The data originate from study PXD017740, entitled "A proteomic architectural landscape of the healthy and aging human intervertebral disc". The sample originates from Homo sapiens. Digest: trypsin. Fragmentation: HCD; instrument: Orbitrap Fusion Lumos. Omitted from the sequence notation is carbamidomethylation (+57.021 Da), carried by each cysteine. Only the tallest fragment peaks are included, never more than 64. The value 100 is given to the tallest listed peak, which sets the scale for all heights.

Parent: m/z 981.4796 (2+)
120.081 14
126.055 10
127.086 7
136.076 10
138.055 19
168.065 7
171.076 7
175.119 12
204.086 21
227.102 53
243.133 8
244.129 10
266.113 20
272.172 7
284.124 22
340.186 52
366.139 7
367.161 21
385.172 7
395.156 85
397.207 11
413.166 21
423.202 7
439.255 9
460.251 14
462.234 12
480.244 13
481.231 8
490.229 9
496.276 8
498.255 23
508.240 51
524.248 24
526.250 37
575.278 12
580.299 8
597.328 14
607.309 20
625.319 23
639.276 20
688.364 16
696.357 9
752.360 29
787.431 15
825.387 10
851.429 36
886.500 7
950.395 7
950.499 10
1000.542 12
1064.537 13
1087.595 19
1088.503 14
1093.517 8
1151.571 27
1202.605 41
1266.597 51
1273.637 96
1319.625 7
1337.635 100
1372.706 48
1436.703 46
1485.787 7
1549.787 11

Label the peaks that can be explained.
1337.64 [y12], 1273.64 [y12-CH4SO], 395.16 [b4-H2O], 227.10 [int(PE)], 340.19 [int(PEL)], 508.24 [b5-H2O], 1266.60 [y11], 1372.71 [y13-CH4SO], 1436.70 [y13], 1202.61 [y11-CH4SO], 526.25 [b5], 851.43 [y7], 752.36 [y6], 1151.57 [y10], 524.25 [y4], 498.26 [a5], 625.32 [b6], 284.12 [b3], 413.17 [b4], 607.31 [b6-H2O], 639.28 [y5], 266.11 [b3-H2O], 688.36 [y6-CH4SO], 787.43 [y7-CH4SO], 460.25 [y4-CH4SO], 1064.54 [y9], 175.12 [y1], 1000.54 [y9-CH4SO], 575.28 [y5-CH4SO], 397.21 [int(GPEL)], 1549.79 [y14], 950.50 [y8], 439.26 [int(PELV)], 696.36 [b7], 243.13 [int(EL)], 1093.52 [b11-H2O], 385.17 [a4], 886.50 [y8-CH4SO], 1319.63 [y12-H2O], 1485.79 [y14-CH4SO], 423.20 [y3]

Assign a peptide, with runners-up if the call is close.
EGPELVADSNVVLDTTM(+15.99)R
Estimated confidence: 99%
Also possible: none

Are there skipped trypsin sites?
No, none.

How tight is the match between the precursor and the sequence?
The deviation from the calculated m/z of 981.4779 is +1.8 ppm.